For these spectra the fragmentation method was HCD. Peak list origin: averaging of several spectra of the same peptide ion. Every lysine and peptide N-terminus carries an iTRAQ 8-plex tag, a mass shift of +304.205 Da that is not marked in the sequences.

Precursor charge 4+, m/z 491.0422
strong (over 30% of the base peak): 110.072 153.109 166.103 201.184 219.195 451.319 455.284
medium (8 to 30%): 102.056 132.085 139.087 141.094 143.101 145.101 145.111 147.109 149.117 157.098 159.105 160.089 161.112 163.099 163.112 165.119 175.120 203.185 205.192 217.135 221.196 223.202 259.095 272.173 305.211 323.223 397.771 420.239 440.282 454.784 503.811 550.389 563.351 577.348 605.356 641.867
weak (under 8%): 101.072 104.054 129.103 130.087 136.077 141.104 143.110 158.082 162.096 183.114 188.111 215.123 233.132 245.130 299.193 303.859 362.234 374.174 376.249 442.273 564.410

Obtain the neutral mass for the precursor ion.
(m/z − 1.00728) × 4 = 1960.140 Da.

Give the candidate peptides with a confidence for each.
GKDPFEEVK [0.99]

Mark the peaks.
immonium E 102.056; cleaved tag 305.211; b1 362.234; int PFE 374.174; b2++ 397.771; y1 451.319; b3++ 455.284; b4++ 503.811; y2 550.389; b5++ 577.348; b6++ 641.867